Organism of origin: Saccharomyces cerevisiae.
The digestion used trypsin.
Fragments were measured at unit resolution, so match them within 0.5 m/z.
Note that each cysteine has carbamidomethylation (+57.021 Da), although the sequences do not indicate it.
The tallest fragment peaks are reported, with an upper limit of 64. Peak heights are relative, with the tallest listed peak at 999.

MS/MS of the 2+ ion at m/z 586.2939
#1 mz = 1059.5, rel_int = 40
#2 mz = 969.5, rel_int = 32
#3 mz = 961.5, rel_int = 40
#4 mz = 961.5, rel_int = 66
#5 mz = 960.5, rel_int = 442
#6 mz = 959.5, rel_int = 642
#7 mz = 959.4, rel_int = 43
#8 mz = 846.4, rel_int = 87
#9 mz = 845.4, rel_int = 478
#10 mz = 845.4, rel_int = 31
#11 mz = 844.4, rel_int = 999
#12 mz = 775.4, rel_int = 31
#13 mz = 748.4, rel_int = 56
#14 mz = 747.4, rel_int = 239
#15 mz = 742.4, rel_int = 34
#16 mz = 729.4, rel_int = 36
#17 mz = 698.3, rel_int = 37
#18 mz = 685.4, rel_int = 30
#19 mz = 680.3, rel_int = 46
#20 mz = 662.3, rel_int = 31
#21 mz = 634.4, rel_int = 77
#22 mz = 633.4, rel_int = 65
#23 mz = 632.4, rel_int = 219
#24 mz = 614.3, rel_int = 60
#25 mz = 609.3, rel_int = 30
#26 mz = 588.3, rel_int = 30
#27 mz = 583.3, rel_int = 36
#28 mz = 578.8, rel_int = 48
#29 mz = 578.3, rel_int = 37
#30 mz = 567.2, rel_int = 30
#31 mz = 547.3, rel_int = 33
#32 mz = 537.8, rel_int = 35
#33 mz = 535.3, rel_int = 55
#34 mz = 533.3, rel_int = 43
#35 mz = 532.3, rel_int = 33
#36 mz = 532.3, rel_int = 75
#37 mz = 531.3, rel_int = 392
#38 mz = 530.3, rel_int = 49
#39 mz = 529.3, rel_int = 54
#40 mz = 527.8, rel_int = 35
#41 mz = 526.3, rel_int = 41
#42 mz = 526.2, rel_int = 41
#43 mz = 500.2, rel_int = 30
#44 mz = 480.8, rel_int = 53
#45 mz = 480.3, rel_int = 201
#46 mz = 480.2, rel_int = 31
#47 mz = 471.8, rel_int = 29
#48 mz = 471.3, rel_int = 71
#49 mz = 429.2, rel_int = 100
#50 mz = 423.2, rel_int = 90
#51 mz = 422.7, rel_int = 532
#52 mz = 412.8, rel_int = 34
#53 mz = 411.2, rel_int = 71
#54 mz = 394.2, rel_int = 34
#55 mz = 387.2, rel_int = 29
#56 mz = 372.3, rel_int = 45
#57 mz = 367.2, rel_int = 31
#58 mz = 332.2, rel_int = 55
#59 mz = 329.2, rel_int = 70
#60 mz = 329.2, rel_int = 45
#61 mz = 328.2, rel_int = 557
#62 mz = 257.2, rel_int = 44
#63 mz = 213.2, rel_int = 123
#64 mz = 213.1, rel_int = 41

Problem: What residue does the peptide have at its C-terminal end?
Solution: K, that is, lysine.

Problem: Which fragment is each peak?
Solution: 531.3: y(5); 632.4: y(6) +T; 747.4: y(7) +D; 844.4: y(8) +P; 422.7: y(8)++; 959.5: y(9) +D; 480.3: y(9)++; 213.2: b(2) +LV; 328.2: b(3) +D; 614.3: y(6)-H2O; 729.4: y(7)-H2O; 532.3: y(5) isotope; 633.4: y(6) isotope; 748.4: y(7) isotope; 845.4: y(8) isotope; 960.5: y(9) isotope

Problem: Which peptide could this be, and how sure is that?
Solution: LVDPDTPDTAK, 99%

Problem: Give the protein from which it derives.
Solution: Beta-glucan synthesis-associated protein KRE6 (KRE6, P32486), residues 306 to 316.